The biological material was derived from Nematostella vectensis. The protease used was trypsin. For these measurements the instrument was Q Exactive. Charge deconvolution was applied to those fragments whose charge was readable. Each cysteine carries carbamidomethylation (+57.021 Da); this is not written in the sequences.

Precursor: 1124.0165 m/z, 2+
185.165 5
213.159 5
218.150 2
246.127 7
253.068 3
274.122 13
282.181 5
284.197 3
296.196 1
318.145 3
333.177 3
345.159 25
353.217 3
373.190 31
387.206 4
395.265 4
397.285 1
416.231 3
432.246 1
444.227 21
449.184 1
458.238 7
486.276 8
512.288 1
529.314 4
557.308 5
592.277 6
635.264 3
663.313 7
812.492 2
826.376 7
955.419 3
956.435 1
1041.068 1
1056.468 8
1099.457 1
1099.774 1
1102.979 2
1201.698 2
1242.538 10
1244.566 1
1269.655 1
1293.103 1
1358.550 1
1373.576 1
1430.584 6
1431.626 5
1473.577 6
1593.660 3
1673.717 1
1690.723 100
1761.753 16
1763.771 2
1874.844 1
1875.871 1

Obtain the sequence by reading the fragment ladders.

Taking the precursor at m/z 1124.0165 with its charge of 2+, we get a neutral mass of 2246.018 Da.

y series read C-terminus first; origin at water plus a proton (19.018):
y2 218.150: +199.132 = possibly A + K
y3 333.177: +115.027 = D
y4 432.246: +99.069 = V
y5 592.277: +160.031 = C(+57.02)
y6 663.313: +71.036 = A
y7 826.376: +163.063 = Y
y8 955.419: +129.043 = E
y9 1056.468: +101.049 = T
y10 1242.538: +186.070 = W
y11 1373.576: +131.038 = M
y13 1593.660: +220.084 = possibly G + Y
y14 1690.723: +97.063 = P
y15 1761.753: +71.030 = A
y16 1874.844: +113.091 = L/I
How far from the last y ion to MH+? 372.18 = an unresolved gap

b ladder from the N-terminus, baseline proton = 1.007:
b2 213.159: +212.152 = possibly L/I + V
b3 373.190: +160.031 = C(+57.02)
b4 486.276: +113.086 = L/I
b5 557.308: +71.032 = A

Sequence with mass gaps: [212.152]CLAP[220.084]MWTEYACVD[199.132]. L = Leu or Ile.

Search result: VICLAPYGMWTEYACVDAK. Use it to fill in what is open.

212.152 Da is VI, whose residues add up to 212.152.
220.084 Da is YG, whose residues add up to 220.085.
199.132 Da is AK, whose residues add up to 199.132.
Calculated mass 2246.021 Da; observed 2246.018 Da.

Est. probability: 99%
Peak annotations: 185.165 (a2) | 213.159 (b2) | 218.150 (y2) | 246.127 (int IC-CO) | 274.122 (int IC) | 282.181 (int LAP) | 318.145 (int PYG) | 333.177 (y3) | 345.159 (int CLA) | 373.190 (b3) | 387.206 (int ICL) | 432.246 (y4) | 449.184 (int PYGM) | 486.276 (b4) | 529.314 (a5) | 557.308 (b5) | 592.277 (y5) | 635.264 (int PYGMW) | 663.313 (y6) | 826.376 (y7) | 955.419 (y8) | 1056.468 (y9) | 1242.538 (y10) | 1373.576 (y11) | 1593.660 (y13) | 1673.717 (y14-NH3) | 1690.723 (y14) | 1761.753 (y15) | 1874.844 (y16)